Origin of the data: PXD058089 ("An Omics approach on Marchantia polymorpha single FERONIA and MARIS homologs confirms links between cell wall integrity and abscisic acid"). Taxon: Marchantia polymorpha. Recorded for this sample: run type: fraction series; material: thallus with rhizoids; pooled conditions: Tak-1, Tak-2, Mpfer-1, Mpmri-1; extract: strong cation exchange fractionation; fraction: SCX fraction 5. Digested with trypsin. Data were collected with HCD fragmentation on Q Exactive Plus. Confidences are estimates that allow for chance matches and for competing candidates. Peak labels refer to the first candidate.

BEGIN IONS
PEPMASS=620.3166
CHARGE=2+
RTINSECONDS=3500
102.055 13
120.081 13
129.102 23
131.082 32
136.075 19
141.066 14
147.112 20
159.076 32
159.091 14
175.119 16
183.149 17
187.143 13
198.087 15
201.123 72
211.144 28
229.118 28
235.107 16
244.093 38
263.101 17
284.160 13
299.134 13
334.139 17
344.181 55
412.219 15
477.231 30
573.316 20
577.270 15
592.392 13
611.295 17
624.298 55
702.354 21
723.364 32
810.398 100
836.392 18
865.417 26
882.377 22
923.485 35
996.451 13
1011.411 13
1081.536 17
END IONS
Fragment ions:
- 147.112: y1
- 477.231: y4
- 624.298: y5
- 723.364: y6
- 810.398: y7
- 923.485: y8
- 159.076: b2
- 129.102: y1-H2O
- 141.066: b2-H2O
- 198.087: b3-H2O
- 299.134: b4-H2O
- 412.219: b5-H2O
- 131.082: a2
- 201.123: int(LS)
- 120.081: imm F
Putative IDs:
* GTGTLSVFTNDK (confidence 99%)
Modified residues: none
Chemical formula: C53H86N14O20
Bonds covered: 7 of 11
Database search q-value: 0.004
From protein: Aminomethyltransferase, mitochondrial (AXG93_1474s1190, A0A176WBQ4)
Termini: one end was not made by the enzyme